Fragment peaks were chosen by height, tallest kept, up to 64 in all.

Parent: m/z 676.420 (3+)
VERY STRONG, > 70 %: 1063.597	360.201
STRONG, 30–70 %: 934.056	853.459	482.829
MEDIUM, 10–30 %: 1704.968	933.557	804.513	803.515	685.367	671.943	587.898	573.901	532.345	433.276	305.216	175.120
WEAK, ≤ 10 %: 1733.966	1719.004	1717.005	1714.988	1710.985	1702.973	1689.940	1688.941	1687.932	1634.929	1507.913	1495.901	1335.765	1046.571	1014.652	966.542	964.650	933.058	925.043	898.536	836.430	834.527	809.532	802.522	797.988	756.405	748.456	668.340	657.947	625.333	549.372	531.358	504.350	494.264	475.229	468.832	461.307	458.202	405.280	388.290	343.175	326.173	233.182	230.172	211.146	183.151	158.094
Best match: [+304.2071]-QVK[+304.2071]PLPAPLDGQR
Chance of being right: 99%
Modified residues: a TMTpro tag on the N-terminus and a TMTpro tag on K3
Theoretical neutral mass: 2026.2184 Da
Share of listed intensity explained: 65%
Bond coverage: 10 of 12
Protein match: U4/U6 small nuclear ribonucleoprotein Prp31 (Prpf31, Q8CCF0)
Protein positions: 339-351
Annotated peaks:
- 360.201: y3
- 1063.597: y10
- 853.459: y8
- 482.829: b3^2+
- 587.898: b5^2+
- 175.120: y1
- 433.276: b1
- 685.367: y6
- 532.345: b2
- 671.943: b7^2+
- 305.216: tag ion
- 326.173: internal PLD
- 748.456: y11^2+
- 668.340: y6-NH3
- 797.988: y12^2+
- 834.527: b10^2+
- 756.405: y7
- 405.280: a1
- 183.151: internal PL-CO
- 836.430: y8-NH3
- 158.094: y1-NH3
- 531.358: b4^2+
- 475.229: y4
- 494.264: internal PAPLD
- 1495.901: y11
- 964.650: b3
- 966.542: y9
- 1046.571: y10-NH3
- 343.175: y3-NH3
- 458.202: y4-NH3
- 211.146: internal PL
- 504.350: a2

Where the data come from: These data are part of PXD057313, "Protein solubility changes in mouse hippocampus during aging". The sample under study is from Mus musculus. Sample conditions: run type: fraction series; material: hippocampus; fraction: 7. Digestion of the proteins employed trypsin. Instrument: Orbitrap Exploris 480, HCD.